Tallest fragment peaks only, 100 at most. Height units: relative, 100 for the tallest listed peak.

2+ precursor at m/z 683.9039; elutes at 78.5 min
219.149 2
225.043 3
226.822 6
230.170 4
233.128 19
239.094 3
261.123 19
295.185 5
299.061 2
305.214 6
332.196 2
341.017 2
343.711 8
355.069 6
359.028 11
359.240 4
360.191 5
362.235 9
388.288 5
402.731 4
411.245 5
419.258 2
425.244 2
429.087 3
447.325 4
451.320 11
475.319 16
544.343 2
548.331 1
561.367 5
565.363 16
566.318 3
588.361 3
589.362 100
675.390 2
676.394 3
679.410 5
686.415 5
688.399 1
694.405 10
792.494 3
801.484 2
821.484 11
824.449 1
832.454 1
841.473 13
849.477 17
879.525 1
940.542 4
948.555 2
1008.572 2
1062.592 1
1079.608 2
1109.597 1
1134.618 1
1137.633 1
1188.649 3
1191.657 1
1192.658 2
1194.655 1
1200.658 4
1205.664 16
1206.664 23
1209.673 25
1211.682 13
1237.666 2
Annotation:
  305.214 intact tag
  679.410 b3
  359.240 y3
  792.494 b4
  675.390 precursor-NH3(2+)
  1079.608 b7
  948.555 y8
  801.484 y7
  1008.572 b6
  419.258 b1
  688.399 y6
  879.525 b5
What it could be: {"[+304.2071]-NFLISEALR": "strong"}
Mods: a TMTpro tag on the N-terminus
Calculated monoisotopic mass: 1365.7941 Da
Precursor error: -0.6 ppm
Share of listed intensity explained: 7%
Cleavages seen: 7 of 8
Taxon: Bdellovibrio bacteriovorus
Measured neutral mass: 1365.793 Da
Probably mixed in: [+304.2071]-GINPYPYVFENK[+304.2071] (3+), giving y1 451.320, b2 475.319, y2 565.363, b3 589.362, b4 686.415, y3 694.405, y4 841.473, b5 849.477, y5 940.542, b7 1109.597, y7 1200.658

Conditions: Sample source (organism): Bdellovibrio bacteriovorus HD100. Recorded for this sample: strain: HD100 and K-12 MG1655; material: cell pellet; genotype: wild type; medium: Ca/HEPES buffer. Proteolysis was carried out with trypsin. The mass spectrometer was Orbitrap Fusion Lumos.